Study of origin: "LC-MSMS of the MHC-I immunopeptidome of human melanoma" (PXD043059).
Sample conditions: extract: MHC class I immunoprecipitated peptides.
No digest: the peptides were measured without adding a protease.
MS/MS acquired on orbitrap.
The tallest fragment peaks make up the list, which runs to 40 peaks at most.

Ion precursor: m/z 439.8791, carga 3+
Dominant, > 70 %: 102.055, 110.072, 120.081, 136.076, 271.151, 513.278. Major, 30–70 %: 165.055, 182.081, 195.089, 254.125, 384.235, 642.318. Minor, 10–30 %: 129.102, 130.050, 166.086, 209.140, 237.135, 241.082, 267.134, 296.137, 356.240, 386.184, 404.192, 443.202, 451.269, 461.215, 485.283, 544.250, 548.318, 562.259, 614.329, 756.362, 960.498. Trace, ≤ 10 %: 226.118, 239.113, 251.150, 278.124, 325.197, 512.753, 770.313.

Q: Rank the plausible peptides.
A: NRIEENTGHTF [very high]

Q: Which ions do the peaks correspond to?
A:
102.055: imm(E)
110.072: imm(H)
120.081: imm(F)
166.086: y1
195.089: internal-GH
239.113: internal-HT
254.125: b2-NH3
267.134: y2
271.151: b2
278.124: internal-TGH-H2O
296.137: internal-TGH
356.240: a3
384.235: b3
386.184: y3-H2O
404.192: y3
443.202: y4-H2O
461.215: y4
485.283: a4
513.278: b4
544.250: y5-H2O
562.259: y5
614.329: a5
642.318: b5
756.362: b6

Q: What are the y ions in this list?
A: y1, y2, y3, y4 and y5.

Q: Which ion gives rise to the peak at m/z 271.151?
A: m/z 271.151 corresponds to b2, i.e. the first 2 residues (NR), charge 1+.

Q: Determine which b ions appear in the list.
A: b2, b3, b4, b5 and b6.